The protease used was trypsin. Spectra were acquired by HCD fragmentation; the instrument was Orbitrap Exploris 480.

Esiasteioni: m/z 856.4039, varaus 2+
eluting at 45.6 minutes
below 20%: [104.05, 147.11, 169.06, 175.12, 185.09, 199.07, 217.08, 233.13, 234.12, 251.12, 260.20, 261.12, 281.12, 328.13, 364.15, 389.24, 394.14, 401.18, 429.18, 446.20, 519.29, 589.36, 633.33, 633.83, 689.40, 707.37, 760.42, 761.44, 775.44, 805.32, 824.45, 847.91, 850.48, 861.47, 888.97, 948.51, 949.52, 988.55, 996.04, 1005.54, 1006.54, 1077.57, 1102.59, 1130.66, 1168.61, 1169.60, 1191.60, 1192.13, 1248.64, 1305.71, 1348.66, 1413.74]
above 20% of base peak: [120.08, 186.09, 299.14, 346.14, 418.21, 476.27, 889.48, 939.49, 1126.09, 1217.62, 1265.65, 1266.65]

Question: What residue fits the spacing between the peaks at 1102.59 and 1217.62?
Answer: With a residue mass of 115.03, aspartate (D) matches the gap of 115.03.

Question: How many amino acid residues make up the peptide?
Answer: 14 amino acid residues.

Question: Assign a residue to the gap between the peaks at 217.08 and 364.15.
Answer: The distance between the peaks is 147.07, which fits the residue mass of phenylalanine (F), 147.07.

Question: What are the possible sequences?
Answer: ESFMDNVNWISELK
Est. probability: 99%
Other candidates: none close

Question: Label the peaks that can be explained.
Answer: {"104.05": "M immonium", "120.08": "F immonium", "147.11": "y1", "199.07": "b2-H2O", "217.08": "b2", "260.20": "y2", "346.14": "b3-H2O", "364.15": "b3", "389.24": "y3", "394.14": "int FMD", "476.27": "y4", "589.36": "y5", "775.44": "y6", "805.32": "b7-H2O", "889.48": "y7", "988.55": "y8", "1102.59": "y9", "1217.62": "y10", "1348.66": "y11"}

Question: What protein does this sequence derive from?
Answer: TonB-dependent receptor plug (Celly_0665, F0RB98, Cellulophaga lytica), residues 667 to 680.

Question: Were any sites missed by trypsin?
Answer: None present.